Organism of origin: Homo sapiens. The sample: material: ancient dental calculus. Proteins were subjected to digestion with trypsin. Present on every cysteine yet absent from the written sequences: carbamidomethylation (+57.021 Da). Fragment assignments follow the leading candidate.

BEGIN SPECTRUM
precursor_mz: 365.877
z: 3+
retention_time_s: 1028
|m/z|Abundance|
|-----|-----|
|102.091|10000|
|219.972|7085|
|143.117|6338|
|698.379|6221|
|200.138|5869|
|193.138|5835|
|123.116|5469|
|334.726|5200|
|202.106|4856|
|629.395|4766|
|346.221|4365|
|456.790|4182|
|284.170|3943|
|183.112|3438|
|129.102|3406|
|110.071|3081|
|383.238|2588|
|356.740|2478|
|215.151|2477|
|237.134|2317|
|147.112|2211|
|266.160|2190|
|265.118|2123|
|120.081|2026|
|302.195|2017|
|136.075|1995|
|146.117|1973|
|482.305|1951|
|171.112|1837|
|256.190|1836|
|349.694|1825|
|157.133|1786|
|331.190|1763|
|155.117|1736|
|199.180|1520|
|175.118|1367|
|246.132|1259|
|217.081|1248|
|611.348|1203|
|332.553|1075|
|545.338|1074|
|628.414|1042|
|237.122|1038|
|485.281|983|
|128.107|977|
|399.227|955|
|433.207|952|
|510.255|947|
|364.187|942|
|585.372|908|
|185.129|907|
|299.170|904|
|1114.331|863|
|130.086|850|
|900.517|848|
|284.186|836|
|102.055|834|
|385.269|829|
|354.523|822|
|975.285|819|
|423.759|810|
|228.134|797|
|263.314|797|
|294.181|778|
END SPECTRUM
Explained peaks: y6 = 698.379, a2 = 200.138, y2 = 284.170, y1-H2O = 129.102, imm(H) = 110.071, y3 = 383.238, y1 = 147.112, y2-H2O = 266.160, y4 = 482.305, y6^2 = 349.694, y5 = 611.348, y7^2 = 399.227, b3 = 299.170, y1-NH3 = 130.086, b2 = 228.134
Putative peptide: NLAVSQ[Deamidated]VVHK
Probability: 99%
Modified residues: deamidation on Q6
Monoisotopic mass: 1094.6084 Da
Species: Homo sapiens
Precursor neutral mass: 1094.609 Da
Order taken from the database: N1-L2